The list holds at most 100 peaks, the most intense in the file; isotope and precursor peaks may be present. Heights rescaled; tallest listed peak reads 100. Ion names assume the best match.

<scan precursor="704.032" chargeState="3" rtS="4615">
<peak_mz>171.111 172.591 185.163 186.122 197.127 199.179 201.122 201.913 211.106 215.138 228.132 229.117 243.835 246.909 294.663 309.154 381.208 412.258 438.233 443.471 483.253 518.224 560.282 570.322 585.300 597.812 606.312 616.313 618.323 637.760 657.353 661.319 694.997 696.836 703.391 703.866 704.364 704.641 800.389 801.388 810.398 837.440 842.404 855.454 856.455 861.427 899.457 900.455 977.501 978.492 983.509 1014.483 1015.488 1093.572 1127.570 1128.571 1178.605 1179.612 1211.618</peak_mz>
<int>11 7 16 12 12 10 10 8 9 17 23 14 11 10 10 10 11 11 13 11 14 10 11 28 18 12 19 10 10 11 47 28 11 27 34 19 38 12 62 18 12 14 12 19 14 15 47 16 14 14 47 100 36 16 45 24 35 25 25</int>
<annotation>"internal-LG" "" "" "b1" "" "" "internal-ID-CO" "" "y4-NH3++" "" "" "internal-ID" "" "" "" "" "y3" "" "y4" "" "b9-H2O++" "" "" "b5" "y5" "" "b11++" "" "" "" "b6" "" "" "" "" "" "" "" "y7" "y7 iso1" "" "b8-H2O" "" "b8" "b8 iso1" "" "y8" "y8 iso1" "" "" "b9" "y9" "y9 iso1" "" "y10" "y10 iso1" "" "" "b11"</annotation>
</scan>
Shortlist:
1. [+57.0215]-KLGDVSPTQIDVSQFGSFK (0.55)
2. K[+57.0215]LGDVSPTQIDVSQFGSFK (0.30)
3. other (0.15)
Protein: Microtubule-associated protein 1B (MAP1B, P46821) | Residues: 1496-1514

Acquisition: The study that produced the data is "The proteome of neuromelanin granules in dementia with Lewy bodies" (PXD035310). Organism of origin: Homo sapiens. Exploratory study of the proteome of neuromelanin granules and the surrounding substantia nigra tissue, isolated by laser microdissection from post-mortem brains of dementia with Lewy bodies cases and healthy controls. Global label-free data-dependent proteomics was validated by targeted parallel reaction monitoring. For digestion, trypsin was used. Spectra were recorded on Orbitrap Fusion Lumos using HCD fragmentation.